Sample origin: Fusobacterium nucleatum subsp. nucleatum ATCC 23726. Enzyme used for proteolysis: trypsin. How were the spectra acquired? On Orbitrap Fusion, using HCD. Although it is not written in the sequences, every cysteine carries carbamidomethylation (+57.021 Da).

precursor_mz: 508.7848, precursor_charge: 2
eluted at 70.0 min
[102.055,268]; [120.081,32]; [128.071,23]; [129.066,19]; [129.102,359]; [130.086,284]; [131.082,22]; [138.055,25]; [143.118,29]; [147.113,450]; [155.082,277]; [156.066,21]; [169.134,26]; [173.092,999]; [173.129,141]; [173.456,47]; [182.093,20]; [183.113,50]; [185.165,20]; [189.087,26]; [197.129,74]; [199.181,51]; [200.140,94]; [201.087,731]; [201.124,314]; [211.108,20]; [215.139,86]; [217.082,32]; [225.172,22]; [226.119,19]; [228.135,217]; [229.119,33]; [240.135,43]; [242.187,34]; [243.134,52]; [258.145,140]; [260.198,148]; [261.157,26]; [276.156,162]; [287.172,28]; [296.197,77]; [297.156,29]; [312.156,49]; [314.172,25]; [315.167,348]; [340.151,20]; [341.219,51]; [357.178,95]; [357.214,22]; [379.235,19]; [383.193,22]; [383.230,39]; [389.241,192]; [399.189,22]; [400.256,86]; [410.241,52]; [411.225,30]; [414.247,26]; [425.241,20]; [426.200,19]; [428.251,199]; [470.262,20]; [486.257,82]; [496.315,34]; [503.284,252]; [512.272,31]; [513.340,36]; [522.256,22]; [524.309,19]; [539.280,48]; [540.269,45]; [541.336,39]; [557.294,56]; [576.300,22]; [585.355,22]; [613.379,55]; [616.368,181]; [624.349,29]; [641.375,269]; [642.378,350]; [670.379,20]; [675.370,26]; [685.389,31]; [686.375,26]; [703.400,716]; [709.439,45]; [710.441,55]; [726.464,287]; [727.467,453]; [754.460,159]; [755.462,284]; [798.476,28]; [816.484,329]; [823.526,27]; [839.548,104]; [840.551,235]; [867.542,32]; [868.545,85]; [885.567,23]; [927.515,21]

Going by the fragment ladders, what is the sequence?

Precursor m/z 508.7848 at 2+ works out to 1015.555 Da neutral mass.

y ions in order from the C-terminus, measured from water plus a proton (19.018):
y1 147.113: +128.095 = K
y2 276.156: +129.043 = E
y3 389.241: +113.085 = L/I
y4 503.284: +114.043 = N
y5 616.368: +113.084 = L/I
y6 703.400: +87.032 = S
y7 816.484: +113.084 = L/I
How far from the last y ion to MH+? 200.08 = a gap that may be A + E (this step gives no order)

Reading the b ions from the N-terminus, with a proton (1.007) as the start:
b2 201.087: +200.080 = a gap that may be A + E (this step gives no order)
b3 314.172: +113.085 = L/I

That gives [200.080]LSLNLEK; these steps do not settle the rest. Each L may be isoleucine.

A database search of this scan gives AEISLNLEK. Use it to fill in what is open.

200.080: AE, 200.080 by calculation
Total: 1015.555 Da calculated, 1015.555 Da from the precursor.

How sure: 99%
Fragment assignments:
102.055 → imm. E
129.102 → y1-H2O
130.086 → y1-NH3
147.113 → y1
173.092 → a2
173.129 → internal-IS-CO
183.113 → internal-IS-H2O
200.140 → internal-LN-CO
201.087 → b2
201.124 → internal-IS
215.139 → internal-EI-CO
228.135 → internal-LN
243.134 → internal-EI
258.145 → y2-H2O
276.156 → y2
297.156 → internal-SLN-H2O
314.172 → b3
315.167 → internal-SLN
341.219 → internal-LNL
357.178 → internal-NLE
383.193 → b4-H2O
389.241 → y3
428.251 → internal-ISLN
470.262 → internal-LNLE
486.257 → y4-NH3
503.284 → y4
616.368 → y5
685.389 → y6-H2O
686.375 → y6-NH3
703.400 → y6
798.476 → y7-H2O
816.484 → y7
927.515 → y8-H2O
Likely co-fragmented peptide: RLGSLGGILK (2+), giving y2 260.198, b4 414.247, b7 641.375, b8 754.460, b9 867.542